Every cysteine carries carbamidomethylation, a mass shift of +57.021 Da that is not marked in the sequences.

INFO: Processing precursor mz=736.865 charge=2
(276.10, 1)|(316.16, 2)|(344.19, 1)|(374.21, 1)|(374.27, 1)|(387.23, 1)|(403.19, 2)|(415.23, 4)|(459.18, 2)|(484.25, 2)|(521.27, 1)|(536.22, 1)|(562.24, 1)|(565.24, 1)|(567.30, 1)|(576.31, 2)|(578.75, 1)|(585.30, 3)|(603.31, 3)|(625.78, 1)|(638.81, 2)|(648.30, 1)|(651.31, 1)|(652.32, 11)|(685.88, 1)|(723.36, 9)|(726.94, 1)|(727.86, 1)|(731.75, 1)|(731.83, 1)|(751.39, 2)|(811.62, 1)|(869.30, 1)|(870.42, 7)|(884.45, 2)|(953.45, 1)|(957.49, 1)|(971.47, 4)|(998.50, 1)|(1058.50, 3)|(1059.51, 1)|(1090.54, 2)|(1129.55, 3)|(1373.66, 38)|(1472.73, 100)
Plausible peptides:
1) VPFASTFAMFAAGR (near certain)
Modifications: none
Theoretical neutral mass: 1471.7282 Da
Share of listed intensity explained: 87%
Bonds covered: 10 of 13
Peak identities: [(316.16, "internal PFA"), (344.19, "b3"), (374.21, "y4"), (387.23, "a4"), (403.19, "internal PFAS"), (415.23, "b4"), (484.25, "b5-H2O"), (521.27, "y5"), (585.30, "b6-H2O"), (603.31, "b6"), (638.81, "y12++"), (651.31, "internal PFASTF"), (652.32, "y6"), (723.36, "y7"), (727.86, "precursor-H2O++"), (870.42, "y8"), (953.45, "y9-H2O"), (971.47, "y9"), (1058.50, "y10"), (1129.55, "y11"), (1373.66, "y13"), (1472.73, "precursor")]

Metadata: The digest was prepared with trypsin.